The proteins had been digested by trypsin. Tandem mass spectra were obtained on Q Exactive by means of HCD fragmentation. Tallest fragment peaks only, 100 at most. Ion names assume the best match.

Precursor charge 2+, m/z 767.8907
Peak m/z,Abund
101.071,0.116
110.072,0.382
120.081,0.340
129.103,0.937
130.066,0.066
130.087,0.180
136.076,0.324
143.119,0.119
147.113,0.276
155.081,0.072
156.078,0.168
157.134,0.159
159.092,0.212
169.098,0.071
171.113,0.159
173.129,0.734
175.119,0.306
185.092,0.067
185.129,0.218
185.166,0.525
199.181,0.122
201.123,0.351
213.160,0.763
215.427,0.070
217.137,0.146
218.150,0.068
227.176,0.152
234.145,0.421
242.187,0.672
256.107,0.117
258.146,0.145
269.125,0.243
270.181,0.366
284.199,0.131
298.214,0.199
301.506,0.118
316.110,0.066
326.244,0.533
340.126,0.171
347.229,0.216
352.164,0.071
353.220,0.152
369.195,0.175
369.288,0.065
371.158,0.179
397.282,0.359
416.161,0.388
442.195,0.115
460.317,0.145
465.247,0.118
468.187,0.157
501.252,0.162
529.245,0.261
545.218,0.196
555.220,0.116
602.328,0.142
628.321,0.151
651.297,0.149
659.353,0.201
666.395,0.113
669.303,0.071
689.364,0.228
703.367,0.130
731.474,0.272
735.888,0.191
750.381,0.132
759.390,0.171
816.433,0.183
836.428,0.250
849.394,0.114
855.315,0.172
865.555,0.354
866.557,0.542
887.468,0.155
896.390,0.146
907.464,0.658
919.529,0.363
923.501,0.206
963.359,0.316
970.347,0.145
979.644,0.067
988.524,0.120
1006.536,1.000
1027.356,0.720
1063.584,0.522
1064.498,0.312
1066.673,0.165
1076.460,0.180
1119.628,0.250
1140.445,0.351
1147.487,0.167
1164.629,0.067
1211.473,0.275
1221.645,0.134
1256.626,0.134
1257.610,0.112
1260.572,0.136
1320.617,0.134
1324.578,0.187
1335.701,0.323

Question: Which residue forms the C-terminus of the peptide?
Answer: It is arginine (R).

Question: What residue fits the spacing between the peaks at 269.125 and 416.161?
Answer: The gap comes to 147.036. The residue that fits is methionine (M) with oxidation, residue mass 147.035.

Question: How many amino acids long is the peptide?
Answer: Residue count: 14.

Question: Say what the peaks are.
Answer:
y1	175.119
y5	602.328
y6	689.364
y7	836.428
y8	907.464
y9	1006.536
y10	1119.628
b2	155.081
b3	269.125
b4	416.161
b5	529.245
b6	628.321
y9-H2O	988.524
b4-CH4SO	352.164
b5-CH4SO	465.247
a5	501.252
precursor-CH4SO 2+	735.888
imm(F)	120.081

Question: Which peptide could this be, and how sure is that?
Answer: PGNM[Oxidation]IVAFSNLAER, probability 0.99

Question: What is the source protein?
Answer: Ubiquitin conjugation factor E4 A (UBE4A, A5PKG6, Bos taurus), residues 957 to 970; number of other genes with the same peptide: 8.

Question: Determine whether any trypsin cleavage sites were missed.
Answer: None.